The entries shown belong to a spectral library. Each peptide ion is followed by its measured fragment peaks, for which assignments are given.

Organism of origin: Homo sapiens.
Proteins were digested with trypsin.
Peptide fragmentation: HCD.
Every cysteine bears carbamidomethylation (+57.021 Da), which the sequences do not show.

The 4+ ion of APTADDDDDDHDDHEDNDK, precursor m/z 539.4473
101.072 14
110.072 74 imm(H)
127.087 9
129.102 14 y1-H2O
130.087 21 y1-NH3
141.066 15
141.102 73 a2
145.097 100 int(TA-CO)
147.113 24 y1
155.082 18 int(TA-H2O)
159.077 13 int(AD-CO)
169.097 41 b2
171.113 29 int(PT-CO)
173.092 43 int(TA)
181.097 7 int(PT-H2O)
183.077 8
185.056 10
187.072 13 int(AD)
199.108 21 int(PT)
203.067 6 int(DD-CO)
231.061 15 int(DD)
252.134 9 b3-H2O
253.093 7 int(DH)
262.140 8 y2
270.145 10 b3
275.125 8
288.119 8 int(TAD)
346.088 8 int(DDD)
376.183 21 y3
385.172 7 int(PTAD)
413.821 6 y10^3+
436.672 13 y7^2+
491.210 17 y4
500.199 9 int(PTADD)
521.687 21 y18^4+
521.938 19 y18^4+ iso1
562.715 12 y9^2+
567.190 6 y14^3+
605.534 11 y15^3+
615.226 12 int(PTADDD)
620.229 12 y10^2+
620.253 24 y5
629.212 7 y16^3+
629.548 10 y16^3+ iso1
677.743 19 y11^2+
726.748 6 y12-NH3^2+
735.257 24 y12^2+
757.312 16 y6
784.265 7
792.770 29 y13^2+
828.228 7
834.745 9
841.281 9 y14-H2O^2+
850.284 42 y14^2+
872.340 10 y7
889.786 7
898.792 21 y15-H2O^2+
907.798 90 y15^2+
934.310 6 y16-H2O^2+
943.255 7
943.316 24 y16^2+
987.364 11 y8
1058.285 7
1124.422 6 y9
P(correct): 99%

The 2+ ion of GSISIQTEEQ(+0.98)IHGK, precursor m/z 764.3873
133.390 8
153.373 9
181.783 10
195.243 11
199.978 11
204.136 55 y2
207.024 18
213.461 9
231.227 10
240.135 17 b3-H2O
257.066 12
292.130 17
294.954 29
327.168 72 b4-H2O
341.195 63 y3
345.179 30 b4
350.984 33
422.242 31
423.403 15
440.252 22 b5-H2O
514.704 14
530.700 16
547.918 17
643.229 18
712.372 25 y6
841.412 21 y7
942.465 100 y8
1052.490 23 y9-H2O
1053.485 77 y9-NH3
1070.504 33 y9
1331.548 24
P(correct): 99%

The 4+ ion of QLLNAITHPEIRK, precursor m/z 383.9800
110.071 29 imm(H)
120.081 18
129.065 4
129.102 6 y1-H2O
136.075 4
141.065 6
157.133 22
158.092 4
166.061 5
167.092 10
175.118 12
183.112 7
185.127 16
195.087 18
196.144 10
197.128 21
199.180 5
211.107 5
211.118 6
214.154 7 a2
215.084 4
221.102 5
222.086 11
224.138 10 b2-H2O
225.123 5 b2-NH3
228.133 13
232.110 16
239.113 39
242.149 5 b2
254.149 6
288.202 7
298.210 10
321.699 8 y5^2+
337.222 7 b3-H2O
355.232 8 b3
367.233 5
390.228 11 y6^2+
416.296 18 y3
421.218 9
427.253 5
428.211 11
436.229 7
440.751 13 y7^2+
451.264 7 b4-H2O
452.321 7
485.215 5
497.297 5 y8^2+
506.307 15
507.309 21
514.296 27
520.285 4
522.301 9 b5-H2O
523.283 6 b5-NH3
540.338 19
542.298 4
565.404 4
581.321 6 y10-NH3^2+
583.296 32
625.364 5 y5-NH3
637.353 13
642.391 100 y5
654.378 31
779.448 6 y6
880.495 6 y7
P(correct): 90%